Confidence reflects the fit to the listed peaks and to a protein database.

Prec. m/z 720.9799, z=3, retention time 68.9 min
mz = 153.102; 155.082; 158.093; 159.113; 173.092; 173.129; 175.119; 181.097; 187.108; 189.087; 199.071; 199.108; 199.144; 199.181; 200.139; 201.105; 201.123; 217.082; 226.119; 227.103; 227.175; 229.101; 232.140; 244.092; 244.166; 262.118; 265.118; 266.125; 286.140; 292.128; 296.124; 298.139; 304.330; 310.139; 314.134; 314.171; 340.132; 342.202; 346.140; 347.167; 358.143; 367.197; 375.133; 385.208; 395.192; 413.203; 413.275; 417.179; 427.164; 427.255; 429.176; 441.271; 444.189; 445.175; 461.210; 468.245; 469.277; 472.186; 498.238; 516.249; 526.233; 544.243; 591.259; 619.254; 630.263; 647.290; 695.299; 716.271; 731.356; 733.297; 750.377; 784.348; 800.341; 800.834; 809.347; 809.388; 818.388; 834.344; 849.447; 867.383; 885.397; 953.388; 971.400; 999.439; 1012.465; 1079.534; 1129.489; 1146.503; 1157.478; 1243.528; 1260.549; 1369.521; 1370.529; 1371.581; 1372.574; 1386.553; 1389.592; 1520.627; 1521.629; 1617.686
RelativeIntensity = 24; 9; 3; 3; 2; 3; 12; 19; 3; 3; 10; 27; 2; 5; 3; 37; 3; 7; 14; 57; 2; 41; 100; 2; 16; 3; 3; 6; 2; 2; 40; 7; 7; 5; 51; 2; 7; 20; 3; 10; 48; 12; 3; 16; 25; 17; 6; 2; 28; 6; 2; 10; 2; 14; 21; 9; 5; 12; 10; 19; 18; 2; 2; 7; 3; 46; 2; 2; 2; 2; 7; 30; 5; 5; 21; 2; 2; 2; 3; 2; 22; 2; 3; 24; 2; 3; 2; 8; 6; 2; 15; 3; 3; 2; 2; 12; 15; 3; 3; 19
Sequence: MPESVPMENFNTHWNDGR
Assignment confidence: 99%
Alternatives: n/a
Modified residues: none
Calculated monoisotopic mass: 2159.9153 Da
Precursor mass error: +1.2 ppm
Explained intensity: 73%
Cleavages seen: 16 of 17
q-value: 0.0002
Order not shown by the fragments: M1-P2
Fragment annotation: 232.140 -> y2, 227.103 -> internal PE, 314.134 -> internal PES, 358.143 -> b3, 647.290 -> y5, 229.101 -> b2, 296.124 -> internal PES-H2O, 201.105 -> a2, 784.348 -> y6, 427.164 -> b4-H2O, 199.108 -> internal PE-CO, 999.439 -> y8, 885.397 -> y7, 461.210 -> y4, 809.347 -> y13^2, 516.249 -> a5, 1617.686 -> y13, 526.233 -> b5-H2O, 413.203 -> internal PESV, 1260.549 -> y10, 1389.592 -> y11, 445.175 -> b4, 175.119 -> y1, 472.186 -> internal PMEN, 199.071 -> internal ES-H2O, 347.167 -> y3, 1146.503 -> y9, 340.132 -> b3-H2O, 217.082 -> internal ES, 619.254 -> internal PMENF, 800.834 -> y13-NH3^2, 800.341 -> y13-H2O^2, 158.093 -> y1-NH3, 262.118 -> internal NF, 187.108 -> internal SV, 1521.629 -> y12 13C, 159.113 -> internal SV-CO, 1520.627 -> y12, 375.133 -> internal MEN, 189.087 -> internal ES-CO, 630.263 -> y5-NH3, 1243.528 -> y10-NH3, 244.092 -> internal EN, 1372.574 -> y11-NH3, 695.299 -> y11^2, 867.383 -> y7-H2O, 733.297 -> internal PMENFN, 1371.581 -> y11-H2O, 544.243 -> b5, 417.179 -> a4, 1129.489 -> y9-NH3

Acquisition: Protease used: trypsin. Instrument for these spectra: Q Exactive.